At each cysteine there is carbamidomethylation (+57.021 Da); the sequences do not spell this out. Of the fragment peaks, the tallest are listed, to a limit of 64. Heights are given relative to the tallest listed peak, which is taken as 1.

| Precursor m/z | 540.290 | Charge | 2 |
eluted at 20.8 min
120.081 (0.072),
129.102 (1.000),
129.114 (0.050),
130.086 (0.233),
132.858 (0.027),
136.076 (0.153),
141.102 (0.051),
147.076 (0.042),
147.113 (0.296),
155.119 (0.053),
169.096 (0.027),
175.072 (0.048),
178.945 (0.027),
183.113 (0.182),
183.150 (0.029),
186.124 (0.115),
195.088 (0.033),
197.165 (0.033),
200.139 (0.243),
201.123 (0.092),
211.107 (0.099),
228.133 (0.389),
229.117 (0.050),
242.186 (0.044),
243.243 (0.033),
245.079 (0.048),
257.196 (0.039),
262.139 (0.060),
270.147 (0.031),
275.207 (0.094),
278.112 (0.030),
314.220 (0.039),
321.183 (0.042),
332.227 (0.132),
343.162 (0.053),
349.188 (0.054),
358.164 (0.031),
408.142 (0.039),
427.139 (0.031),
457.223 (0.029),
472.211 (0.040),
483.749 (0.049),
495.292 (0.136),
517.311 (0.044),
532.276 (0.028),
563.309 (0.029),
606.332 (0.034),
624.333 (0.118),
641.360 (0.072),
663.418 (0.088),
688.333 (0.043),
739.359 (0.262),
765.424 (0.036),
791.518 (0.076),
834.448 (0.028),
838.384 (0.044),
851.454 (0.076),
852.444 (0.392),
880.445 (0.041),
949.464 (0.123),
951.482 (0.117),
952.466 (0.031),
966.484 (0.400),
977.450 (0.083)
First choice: INLDEYGKK
Certainty: very strong, 99%
Formula: C48H78N12O16; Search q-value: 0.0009; Observed mass: 1078.565 Da
Peak assignments:
120.081 (0.072) (?),
129.102 (1.000) (y1-18),
129.114 (0.050) (?),
130.086 (0.233) (y1-17),
132.858 (0.027) (?),
136.076 (0.153) (imm(Y)),
141.102 (0.051) (?),
147.076 (0.042) (?),
147.113 (0.296) (y1),
155.119 (0.053) (?),
169.096 (0.027) (?),
175.072 (0.048) (?),
178.945 (0.027) (?),
183.113 (0.182) (?),
183.150 (0.029) (?),
186.124 (0.115) (int GK),
195.088 (0.033) (?),
197.165 (0.033) (?),
200.139 (0.243) (a2),
201.123 (0.092) (int LD-28),
211.107 (0.099) (b2-17),
228.133 (0.389) (b2),
229.117 (0.050) (int LD),
242.186 (0.044) (?),
243.243 (0.033) (?),
245.079 (0.048) (?),
257.196 (0.039) (y2-18),
262.139 (0.060) (?),
270.147 (0.031) (?),
275.207 (0.094) (y2),
278.112 (0.030) (?),
314.220 (0.039) (y3-18),
321.183 (0.042) (?),
332.227 (0.132) (y3),
343.162 (0.053) (int NLD),
349.188 (0.054) (int YGK),
358.164 (0.031) (?),
408.142 (0.039) (int DEY),
427.139 (0.031) (?),
457.223 (0.029) (?),
472.211 (0.040) (?),
483.749 (0.049) (y8^2+),
495.292 (0.136) (y4),
517.311 (0.044) (?),
532.276 (0.028) (?),
563.309 (0.029) (?),
606.332 (0.034) (?),
624.333 (0.118) (y5),
641.360 (0.072) (?),
663.418 (0.088) (?),
688.333 (0.043) (?),
739.359 (0.262) (y6),
765.424 (0.036) (?),
791.518 (0.076) (?),
834.448 (0.028) (?),
838.384 (0.044) (?),
851.454 (0.076) (?),
852.444 (0.392) (y7),
880.445 (0.041) (?),
949.464 (0.123) (y8-17),
951.482 (0.117) (?),
952.466 (0.031) (?),
966.484 (0.400) (y8),
977.450 (0.083) (?)

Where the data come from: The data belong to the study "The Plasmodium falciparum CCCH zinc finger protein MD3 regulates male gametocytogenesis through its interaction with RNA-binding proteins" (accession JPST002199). The proteins were cleaved with trypsin. The data were collected using HCD fragmentation.